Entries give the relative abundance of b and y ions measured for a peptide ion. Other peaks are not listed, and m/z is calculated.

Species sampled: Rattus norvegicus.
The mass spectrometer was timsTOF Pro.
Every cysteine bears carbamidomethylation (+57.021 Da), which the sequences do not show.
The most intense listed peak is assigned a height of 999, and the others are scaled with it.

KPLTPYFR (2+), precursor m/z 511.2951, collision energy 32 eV
339.239 (rel. 193) (b3), 440.287 (rel. 381) (b4), 582.303 (rel. 999) (y4)
683.351 (rel. 356) (y5), 796.435 (rel. 643) (y6), 893.488 (rel. 856) (y7)

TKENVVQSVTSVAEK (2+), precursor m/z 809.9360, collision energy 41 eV
230.150 (rel. 493) (b2), 276.155 (rel. 756) (y2), 347.193 (rel. 592) (y3)
359.193 (rel. 638) (b3), 446.261 (rel. 815) (y4), 473.235 (rel. 545) (b4)
533.293 (rel. 243) (y5), 572.304 (rel. 756) (b5), 634.341 (rel. 59) (y6)
671.372 (rel. 440) (b6), 733.409 (rel. 493) (y7), 799.431 (rel. 493) (b7)
820.441 (rel. 125) (y8), 948.500 (rel. 664) (y9), 985.531 (rel. 421) (b9)
1047.568 (rel. 999) (y10), 1086.579 (rel. 322) (b10), 1146.636 (rel. 158) (y11)
1260.679 (rel. 256) (y12), 1343.717 (rel. 283) (b13), 1389.722 (rel. 145) (y13)

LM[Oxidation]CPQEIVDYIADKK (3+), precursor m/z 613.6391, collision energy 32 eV
261.127 (rel. 738) (b2), 275.208 (rel. 360) (y2), 421.157 (rel. 711) (b3)
426.727 (rel. 999) (y7^2), 461.272 (rel. 450) (y4), 574.356 (rel. 207) (y5)
646.269 (rel. 549) (b5), 709.880 (rel. 675) (y12^2), 737.419 (rel. 441) (y6)
775.311 (rel. 612) (b6), 852.446 (rel. 99) (y7), 863.413 (rel. 504) (y14^2)
888.395 (rel. 846) (b7), 951.515 (rel. 108) (y8), 1064.599 (rel. 576) (y9)
1102.491 (rel. 288) (b9), 1193.641 (rel. 351) (y10), 1418.753 (rel. 288) (y12)